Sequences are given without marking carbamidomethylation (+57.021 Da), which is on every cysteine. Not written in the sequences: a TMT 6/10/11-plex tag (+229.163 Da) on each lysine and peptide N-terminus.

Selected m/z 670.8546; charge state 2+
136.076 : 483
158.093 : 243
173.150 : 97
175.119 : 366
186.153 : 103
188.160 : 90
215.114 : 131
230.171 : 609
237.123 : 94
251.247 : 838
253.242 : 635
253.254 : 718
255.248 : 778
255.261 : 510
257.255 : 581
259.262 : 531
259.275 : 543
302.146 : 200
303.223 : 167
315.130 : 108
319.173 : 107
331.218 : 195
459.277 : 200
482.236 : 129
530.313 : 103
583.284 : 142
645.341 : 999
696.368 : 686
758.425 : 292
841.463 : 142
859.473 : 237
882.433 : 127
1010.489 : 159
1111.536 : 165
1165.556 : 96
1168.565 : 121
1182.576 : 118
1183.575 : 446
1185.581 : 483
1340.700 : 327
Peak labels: 175.119: y(1) +R; 319.173: y(3) +SG; 482.236: y(4) +Y; 583.284: y(5) +T; 696.368: y(6) +L; 882.433: y(8) +AD; 1010.489: y(9) +Q; 331.218: b(1) +T; 459.277: b(2) +Q; 530.313: b(3) +A; 645.341: b(4) +D; 758.425: b(5) +L; 859.473: b(6) +T; 158.093: y(1)-NH3; 215.114: y(2)-NH3; 302.146: y(3)-NH3; 841.463: b(6)-H2O; 303.223: a(1); 1340.700: precursor; 315.130: int(QAD); 136.076: imm Y; 230.171: intact tag
Top hit: TQADLTYSGR (99%)
Molecular formula: C54[13C]4H94N15[15N]O20
Monoisotopic mass: 1339.6935 Da
Intensity explained: 47%
Order not shown by the fragments: S8-G9

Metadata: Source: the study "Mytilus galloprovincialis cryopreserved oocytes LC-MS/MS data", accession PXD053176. The material is from Mytilus galloprovincialis. Recorded for this sample: material: oocytes; multiplexed conditions: seawater control, DMSO 1.5 M, ethylene glycol 1.5 M, each cryoprotectant with flash freezing or monitored slow freezing; fraction: 2. The peptides result from digestion with trypsin. Acquisition was done on LTQ Orbitrap Elite.